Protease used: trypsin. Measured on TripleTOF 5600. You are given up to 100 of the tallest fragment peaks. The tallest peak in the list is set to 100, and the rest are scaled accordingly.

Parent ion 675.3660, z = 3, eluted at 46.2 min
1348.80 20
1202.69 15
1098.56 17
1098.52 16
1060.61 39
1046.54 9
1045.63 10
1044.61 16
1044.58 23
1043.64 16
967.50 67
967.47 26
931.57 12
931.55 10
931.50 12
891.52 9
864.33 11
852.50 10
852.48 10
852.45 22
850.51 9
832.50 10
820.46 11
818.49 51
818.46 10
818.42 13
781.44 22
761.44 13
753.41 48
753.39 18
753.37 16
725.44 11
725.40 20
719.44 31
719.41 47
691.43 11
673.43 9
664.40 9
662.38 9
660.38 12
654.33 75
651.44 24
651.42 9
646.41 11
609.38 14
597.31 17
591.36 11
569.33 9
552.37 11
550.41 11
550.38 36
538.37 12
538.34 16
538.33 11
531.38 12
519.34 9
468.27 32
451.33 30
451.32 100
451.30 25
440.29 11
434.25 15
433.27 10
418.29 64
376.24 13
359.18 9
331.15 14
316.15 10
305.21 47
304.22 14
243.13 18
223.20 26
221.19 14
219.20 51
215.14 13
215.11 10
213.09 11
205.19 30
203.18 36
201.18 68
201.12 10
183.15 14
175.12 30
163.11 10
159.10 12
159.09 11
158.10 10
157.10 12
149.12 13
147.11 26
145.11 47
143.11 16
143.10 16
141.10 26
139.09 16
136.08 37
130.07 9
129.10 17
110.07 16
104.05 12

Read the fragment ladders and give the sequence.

From precursor m/z 675.3660 and charge 3+, the neutral mass comes to 2023.076 Da.

The y-ion series, read from the C-terminus, with a start of 19.018 (water plus a proton):
y1 451.32: +432.30 = K(+304.21)
y2 550.38: +99.06 = V
y3 651.44: +101.06 = T
The last y ion falls 1372.64 short of MH+, which corresponds to a gap that this step does not resolve

Stepping through the b ions from the N-terminus, beginning from a proton (1.007):
b1 468.27: +467.26 = Y with the terminal +304.21
b2 597.31: +129.04 = E
b3 654.33: +57.02 = G
b4 753.41: +99.08 = V
b5 852.48: +99.07 = V
b6 967.50: +115.02 = D

From b 967.50, y 651.44 and the neutral mass: 406.15 = a gap that this step does not resolve

These steps get as far as [+304.2054]-YEGVVD{406.15}TVK[+304.2054], leaving the gaps open.

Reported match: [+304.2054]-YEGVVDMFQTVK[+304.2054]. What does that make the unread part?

406.15 Da is MFQ, whose residues add up to 406.167.
The peptide's calculated mass is 2023.091 Da.

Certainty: 99%
What each peak is: 451.32 is y1 | 654.33 is b3 | 967.50 is b6 | 753.41 is b4 | 305.21 is intact tag | 136.08 is imm Y | 550.38 is y2 | 468.27 is b1 | 651.44 is y3 | 1098.56 is b7 | 597.31 is b2 | 104.05 is imm M | 852.48 is b5 | 569.33 is a2